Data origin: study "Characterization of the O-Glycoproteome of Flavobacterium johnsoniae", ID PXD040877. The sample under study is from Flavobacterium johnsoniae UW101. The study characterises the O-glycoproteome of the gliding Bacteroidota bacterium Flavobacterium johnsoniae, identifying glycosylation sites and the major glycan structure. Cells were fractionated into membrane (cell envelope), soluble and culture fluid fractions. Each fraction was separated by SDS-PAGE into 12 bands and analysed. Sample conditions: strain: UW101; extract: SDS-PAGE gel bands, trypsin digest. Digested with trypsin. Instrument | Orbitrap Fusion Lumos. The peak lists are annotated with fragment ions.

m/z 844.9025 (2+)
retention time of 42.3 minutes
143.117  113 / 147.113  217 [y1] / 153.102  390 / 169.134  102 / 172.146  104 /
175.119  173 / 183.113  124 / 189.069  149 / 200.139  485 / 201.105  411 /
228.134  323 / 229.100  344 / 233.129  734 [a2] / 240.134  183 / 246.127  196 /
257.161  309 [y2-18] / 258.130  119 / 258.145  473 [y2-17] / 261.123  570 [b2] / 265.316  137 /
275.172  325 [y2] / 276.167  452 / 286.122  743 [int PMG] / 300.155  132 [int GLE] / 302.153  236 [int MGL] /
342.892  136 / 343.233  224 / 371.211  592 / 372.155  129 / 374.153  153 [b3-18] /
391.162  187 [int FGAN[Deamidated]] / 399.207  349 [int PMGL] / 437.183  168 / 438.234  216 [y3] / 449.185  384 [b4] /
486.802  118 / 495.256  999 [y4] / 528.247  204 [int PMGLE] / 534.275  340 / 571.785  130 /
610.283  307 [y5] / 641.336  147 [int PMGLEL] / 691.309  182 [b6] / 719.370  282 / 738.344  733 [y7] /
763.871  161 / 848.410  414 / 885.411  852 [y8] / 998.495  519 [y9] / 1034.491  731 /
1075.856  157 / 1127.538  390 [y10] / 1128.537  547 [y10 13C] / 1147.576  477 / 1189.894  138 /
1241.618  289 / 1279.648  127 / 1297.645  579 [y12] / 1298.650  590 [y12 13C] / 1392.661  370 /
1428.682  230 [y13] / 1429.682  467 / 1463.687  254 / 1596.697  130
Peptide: YPMGLELFGAN[Deamidated]GYQK
Confidence: high
Not ruled out: -
PTMs: deamidation on N11
Chemical formula: C78H113N17O23S
Theoretical neutral mass: 1687.7916 Da
Mass error: -0.7 ppm
Explained intensity: 54%
Backbone bonds with an ion: 12 of 14
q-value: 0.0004
Species: Flavobacterium johnsoniae
Neutral mass: 1687.790 Da